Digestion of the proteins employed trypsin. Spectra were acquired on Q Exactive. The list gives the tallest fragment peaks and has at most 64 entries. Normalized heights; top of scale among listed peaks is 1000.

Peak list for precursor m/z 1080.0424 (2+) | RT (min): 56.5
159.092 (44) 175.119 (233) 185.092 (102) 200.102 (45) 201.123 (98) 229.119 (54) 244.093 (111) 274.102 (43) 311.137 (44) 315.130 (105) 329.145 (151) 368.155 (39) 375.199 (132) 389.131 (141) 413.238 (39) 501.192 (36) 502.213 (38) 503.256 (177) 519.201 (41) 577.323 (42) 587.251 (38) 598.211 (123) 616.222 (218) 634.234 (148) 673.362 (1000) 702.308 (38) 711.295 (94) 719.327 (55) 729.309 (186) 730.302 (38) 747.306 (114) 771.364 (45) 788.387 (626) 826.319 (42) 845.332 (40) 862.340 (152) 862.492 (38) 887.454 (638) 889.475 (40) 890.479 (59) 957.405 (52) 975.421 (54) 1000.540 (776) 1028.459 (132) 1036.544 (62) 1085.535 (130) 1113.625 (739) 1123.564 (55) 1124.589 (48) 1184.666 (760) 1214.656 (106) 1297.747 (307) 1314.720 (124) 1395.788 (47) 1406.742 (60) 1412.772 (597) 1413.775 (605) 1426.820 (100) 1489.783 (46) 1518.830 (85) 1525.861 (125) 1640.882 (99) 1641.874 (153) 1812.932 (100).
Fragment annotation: 175.12 y_1; 375.20 y_3; 503.26 y_4; 673.36 y_6; 788.39 y_7; 887.45 y_8; 1000.54 y_9; 1113.63 y_10; 1184.67 y_11; 1297.75 y_12; 1412.77 y_13; 1525.86 y_14; 1640.88 y_15; 1812.93 y_17; 519.20 b_6; 634.23 b_7; 862.34 b_9; 975.42 b_10; 771.36 y_7-NH3; 329.15 b_4-H2O; 501.19 b_6-H2O; 616.22 b_7-H2O; 729.31 b_8-H2O; 1028.46 b_11-H2O; 200.10 int QA; 201.12 int DI-CO; 229.12 int DI; 274.10 int TGD; 389.13 int TGDD; 413.24 int IDLA; 1413.78 y_13 isotope; 1641.87 y_15 isotope
Rank 1: SGTTGDDIDLALLVDGLQAER, probability 0.99
Calculated monoisotopic mass: 2158.0754 Da
Precursor error: -2.4 ppm
Bond coverage: 14 of 20
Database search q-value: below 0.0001
Observed mass: 2158.070 Da